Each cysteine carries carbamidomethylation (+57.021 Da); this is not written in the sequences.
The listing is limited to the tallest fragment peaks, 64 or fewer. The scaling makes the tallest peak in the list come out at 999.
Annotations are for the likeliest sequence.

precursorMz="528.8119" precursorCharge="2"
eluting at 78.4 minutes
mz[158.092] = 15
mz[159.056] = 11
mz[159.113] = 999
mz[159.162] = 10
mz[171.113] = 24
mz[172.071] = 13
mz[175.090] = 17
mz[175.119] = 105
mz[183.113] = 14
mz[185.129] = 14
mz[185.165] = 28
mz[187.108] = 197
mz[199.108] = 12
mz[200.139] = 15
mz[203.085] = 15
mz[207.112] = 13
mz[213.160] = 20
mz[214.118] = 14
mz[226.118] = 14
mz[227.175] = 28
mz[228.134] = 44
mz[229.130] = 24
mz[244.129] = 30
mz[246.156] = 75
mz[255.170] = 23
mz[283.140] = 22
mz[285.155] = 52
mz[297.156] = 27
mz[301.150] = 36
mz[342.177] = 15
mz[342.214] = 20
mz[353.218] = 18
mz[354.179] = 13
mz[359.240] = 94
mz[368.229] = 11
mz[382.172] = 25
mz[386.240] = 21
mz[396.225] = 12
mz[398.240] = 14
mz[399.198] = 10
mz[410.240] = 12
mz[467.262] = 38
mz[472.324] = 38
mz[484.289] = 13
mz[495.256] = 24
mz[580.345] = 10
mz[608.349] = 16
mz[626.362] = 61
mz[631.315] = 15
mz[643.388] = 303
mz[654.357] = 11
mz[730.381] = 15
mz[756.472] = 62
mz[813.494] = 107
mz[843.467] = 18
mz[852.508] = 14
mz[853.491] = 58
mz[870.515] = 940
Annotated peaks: 175.119: y1 +R; 246.156: y2 +A; 359.240: y3 +I; 472.324: y4 +L; 643.388: y6 +NG; 756.472: y7 +L; 813.494: y8 +G; 870.515: y9 +G; 187.108: b2 +SV; 244.129: b3 +G; 301.150: b4 +G; 158.092: y1-NH3; 229.130: y2-NH3; 342.214: y3-NH3; 626.362: y6-NH3; 853.491: y9-NH3; 226.118: b3-H2O; 283.140: b4-H2O; 396.225: b5-H2O; 159.113: a2; 171.113: internal GL; 172.071: internal NG; 185.129: internal IA; 200.139: internal LN-CO; 214.118: internal VGG; 227.175: internal LI; 228.134: internal LN; 285.155: internal GLN; 342.177: internal GGLN; 398.240: internal LNGL
Candidate: SVGGLNGLIAR, very high
Modifications: none | Chemical formula: C45H81N15O14 | Monoisotopic mass: 1055.6087 Da | Mass error: +0.5 ppm | Intensity explained: 88% | Neutral mass: 1055.609 Da

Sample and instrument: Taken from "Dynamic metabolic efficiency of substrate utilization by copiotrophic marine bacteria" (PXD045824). Species listed for the study: Alteromonas macleodii and Ruegeria pomeroyi DSS-3. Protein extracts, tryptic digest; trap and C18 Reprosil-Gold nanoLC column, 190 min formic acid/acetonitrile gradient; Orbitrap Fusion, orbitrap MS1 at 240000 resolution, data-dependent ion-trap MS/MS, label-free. Sample details: strain: DSS-3; material: cells; medium: glucose + acetate. Peptides were generated by digestion with trypsin. Instrument | Orbitrap Fusion.